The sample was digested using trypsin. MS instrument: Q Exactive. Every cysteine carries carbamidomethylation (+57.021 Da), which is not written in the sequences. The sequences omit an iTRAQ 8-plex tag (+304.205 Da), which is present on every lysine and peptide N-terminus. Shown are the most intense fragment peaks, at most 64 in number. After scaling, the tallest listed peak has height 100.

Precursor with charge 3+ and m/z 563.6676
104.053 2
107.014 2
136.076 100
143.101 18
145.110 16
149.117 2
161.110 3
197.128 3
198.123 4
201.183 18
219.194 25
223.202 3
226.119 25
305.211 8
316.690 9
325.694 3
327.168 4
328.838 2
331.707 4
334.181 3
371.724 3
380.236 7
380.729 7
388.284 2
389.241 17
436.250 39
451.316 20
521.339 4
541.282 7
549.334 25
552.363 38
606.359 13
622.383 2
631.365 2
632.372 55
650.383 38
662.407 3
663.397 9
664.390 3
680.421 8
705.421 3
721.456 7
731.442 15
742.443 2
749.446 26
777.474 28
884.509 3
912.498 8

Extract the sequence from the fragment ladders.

From precursor m/z 563.6676 and charge 3+, the neutral mass comes to 1687.981 Da.

The y ladder begins at 19.018 (water plus a proton) and is read from the C-terminus:
y1 451.316: +432.298 = K(+304.21)
y2 552.363: +101.047 = T
y3 680.421: +128.058 = Q
y4 777.474: +97.053 = P
Final y -> MH+: 911.51 = unidentified residues

b series | from N-terminus | start H+ (1.007):
b1 436.250: +435.243 = M with the terminal +304.21
b2 549.334: +113.084 = L/I
b3 650.383: +101.049 = T
b4 749.446: +99.063 = V

From b 749.446, y 777.474 and the neutral mass: 163.08 = Y

The peptide comes out as MLTVYPQTK, calculated mass 1687.979 Da. Caveat: nothing in these steps tells L from I.

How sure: very high
Annotation:
451.32	y1 +K
552.36	y2 +T
680.42	y3 +Q
777.47	y4 +P
389.24	y4^2+
436.25	b1 +M
549.33	b2 +L
650.38	b3 +T
749.45	b4 +V
662.41	y3-H2O
663.40	y3-NH3
331.71	y3-H2O^2+
380.24	y4-H2O^2+
380.73	y4-NH3^2+
632.37	b3-H2O
731.44	b4-H2O
521.34	a2
622.38	a3
721.46	a4
198.12	internal-PQ-CO
226.12	internal-PQ
104.05	immonium M
136.08	immonium Y
305.21	cleaved tag